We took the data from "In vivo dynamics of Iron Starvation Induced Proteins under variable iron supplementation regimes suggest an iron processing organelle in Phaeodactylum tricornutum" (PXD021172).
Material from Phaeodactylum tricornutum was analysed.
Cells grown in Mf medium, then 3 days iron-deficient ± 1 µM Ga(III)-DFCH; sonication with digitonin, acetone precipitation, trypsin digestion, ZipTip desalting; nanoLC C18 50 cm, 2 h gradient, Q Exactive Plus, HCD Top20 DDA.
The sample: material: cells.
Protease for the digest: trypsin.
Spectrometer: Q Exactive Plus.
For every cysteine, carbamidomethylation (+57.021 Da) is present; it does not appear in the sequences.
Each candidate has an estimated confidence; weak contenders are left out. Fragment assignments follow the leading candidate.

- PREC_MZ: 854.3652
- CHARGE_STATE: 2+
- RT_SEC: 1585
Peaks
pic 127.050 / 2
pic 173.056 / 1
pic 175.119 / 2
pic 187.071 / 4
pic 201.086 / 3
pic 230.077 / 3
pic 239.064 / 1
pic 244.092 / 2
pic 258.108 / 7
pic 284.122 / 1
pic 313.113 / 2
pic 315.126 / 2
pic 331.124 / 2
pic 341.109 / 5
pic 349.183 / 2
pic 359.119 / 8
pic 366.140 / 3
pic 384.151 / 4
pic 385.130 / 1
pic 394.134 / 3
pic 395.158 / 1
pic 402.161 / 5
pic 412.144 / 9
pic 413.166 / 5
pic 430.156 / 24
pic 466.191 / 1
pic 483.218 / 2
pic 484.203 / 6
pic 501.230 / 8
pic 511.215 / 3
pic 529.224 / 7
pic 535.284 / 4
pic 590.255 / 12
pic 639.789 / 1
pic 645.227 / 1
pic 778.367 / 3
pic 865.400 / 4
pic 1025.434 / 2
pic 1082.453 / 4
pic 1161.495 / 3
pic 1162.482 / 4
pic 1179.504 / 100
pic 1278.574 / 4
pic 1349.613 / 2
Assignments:
175.12,y1
349.18,y3
535.28,y5
778.37,y8
865.40,y9
1025.43,y10
1082.45,y11
1179.50,y12
590.26,y12++
1278.57,y13
639.79,y13++
1349.61,y14
173.06,b2
230.08,b3
359.12,b4
430.16,b5
529.22,b6
1161.50,y12-H2O
1162.48,y12-NH3
341.11,b4-H2O
412.14,b5-H2O
511.22,b6-H2O
331.12,a4
402.16,a5
501.23,a6
187.07,int. GE
201.09,int. EA
244.09,int. GGE
258.11,int. GEA
Top hit: DGGEAVPGCSGGESVSSR, 99%
Monoisotopic mass: 1706.7166 Da; Intensity explained: 87%; Bond coverage: 12 of 17; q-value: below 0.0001; Source protein: Frustulin 3 (Fru3, B7FWP1); Observed mass: 1706.716 Da; Order taken from the database: D1-G2, G11-E13, S14-V15